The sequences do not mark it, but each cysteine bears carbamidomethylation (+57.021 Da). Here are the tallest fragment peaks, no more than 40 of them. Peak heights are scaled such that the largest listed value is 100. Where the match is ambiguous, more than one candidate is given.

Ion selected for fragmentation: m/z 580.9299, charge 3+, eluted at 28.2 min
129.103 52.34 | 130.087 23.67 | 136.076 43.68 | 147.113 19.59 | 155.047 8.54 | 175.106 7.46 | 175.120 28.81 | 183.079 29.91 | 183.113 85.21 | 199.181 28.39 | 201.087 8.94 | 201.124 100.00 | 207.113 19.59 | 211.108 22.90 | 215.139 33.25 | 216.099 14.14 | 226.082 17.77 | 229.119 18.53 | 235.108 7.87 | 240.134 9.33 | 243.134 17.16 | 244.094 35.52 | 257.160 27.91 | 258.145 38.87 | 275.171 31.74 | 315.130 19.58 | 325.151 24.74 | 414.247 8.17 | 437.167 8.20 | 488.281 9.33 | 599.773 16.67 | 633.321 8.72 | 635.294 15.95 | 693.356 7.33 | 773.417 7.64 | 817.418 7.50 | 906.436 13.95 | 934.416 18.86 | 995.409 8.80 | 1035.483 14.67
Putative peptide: EVNEAYECLKDDQK
Certainty: 0.99
Alternative assignments: none
Modified residues: only the fixed ones | Theoretical neutral mass: 1739.7672 Da | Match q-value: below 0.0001 | Protein match: Chaperone protein DnaJ (dnaJ, A1B4F0) | Taxon: Paracoccus denitrificans
Explained peaks:
ion	m/z
a2	201.124
y1-H2O	129.103
Y immonium	136.076
y2-NH3	258.145
int NE	244.094
y2	275.171
int EA-H2O	183.079
y2-H2O	257.160
b3-H2O	325.151
y1-NH3	130.087
b2-H2O	211.108
y1	147.113
int AY-CO	207.113
int NEA	315.130
b2	229.119
int NE-H2O	226.082
y9++	599.773
y10++	635.294
y8	1035.483
int NE-CO	216.099
y7	906.436
int EA	201.087
y5	633.321
int AY	235.108

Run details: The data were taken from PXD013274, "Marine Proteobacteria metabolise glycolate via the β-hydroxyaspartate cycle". Sample from Paracoccus denitrificans PD1222. The study asks how marine Proteobacteria assimilate glyoxylate derived from glycolate, and proposes the β-hydroxyaspartate cycle. The proteome of Paracoccus denitrificans grown on glycolate was compared with growth on succinate, with four replicate cultures per carbon source. Recorded for this sample: strain: PD1222; material: cells; time: mid-exponential phase; extract: SDS lysate, tryptic peptides (SP3). The peptides result from digestion with trypsin. Instrument for these spectra: Q Exactive.